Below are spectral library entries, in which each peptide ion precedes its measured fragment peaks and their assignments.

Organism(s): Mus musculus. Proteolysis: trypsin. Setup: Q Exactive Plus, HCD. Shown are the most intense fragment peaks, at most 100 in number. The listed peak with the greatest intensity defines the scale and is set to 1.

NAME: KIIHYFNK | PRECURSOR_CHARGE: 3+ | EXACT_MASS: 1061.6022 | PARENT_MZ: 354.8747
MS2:
708.346	0.045 y5+
611.362	0.021
608.341	0.027
596.321	0.024
595.306	0.032
576.342	0.042
575.339	0.017
571.287	0.076 y4+
563.235	0.017
562.245	0.024
534.251	0.019
529.310	0.023
518.295	0.034
501.270	0.023
492.329	0.020 b4+
475.303	0.046 b4-NH3+
463.258	0.045
462.257	0.038
432.257	0.024
431.204	0.090
414.214	0.024 internal IHY
411.218	0.030 y6++
408.224	0.064 y3+
404.253	0.034
403.207	0.038
392.230	0.041
379.207	0.047
373.080	0.042
364.234	0.044 internal IIH
345.683	0.026
338.245	0.020 b3-NH3+
336.179	0.031
332.676	0.048
324.673	0.023
323.672	0.018
322.187	0.017
319.174	0.029
316.150	0.017
312.176	0.016 y7+++
311.139	0.019
303.153	0.041
303.021	0.032
302.660	0.111
301.130	0.057
285.009	0.543
283.144	0.031
273.135	0.016
268.978	0.025
267.000	0.018
261.156	0.075 y2+
260.197	0.071
251.150	0.053
247.108	0.022
246.182	0.017
244.129	0.026 y2-NH3+
242.187	0.020 b2+
231.088	0.038
226.118	0.058
225.160	0.060 b2-NH3+
224.158	0.051
223.155	0.024
219.149	0.016
217.137	0.076
217.098	0.023
209.092	0.016
207.113	0.019
204.135	0.017
199.180	0.073
197.165	0.058
197.128	0.033
187.144	0.028
175.119	0.080
172.116	0.026
166.061	0.019
162.091	0.151
158.092	0.018
157.134	0.022
147.113	0.242 y1+
144.081	0.037
143.118	0.020
141.102	0.020
136.076	0.291 Imm-Y
134.097	0.028
130.086	0.174 y1-NH3+
129.102	0.356 y1-H2O+
120.081	0.204 Imm-F
115.076	0.017
112.087	0.020
112.076	0.053
110.072	0.246 Imm-H
104.053	0.147
102.055	0.060
101.108	0.029 a1+
91.058	0.227
87.056	0.026 Imm-N
86.097	0.560 Imm-L/I
85.065	0.022
84.081	1.000 Imm-K-NH3
84.045	0.052
74.061	0.029 y1++
END
Est. probability: 99%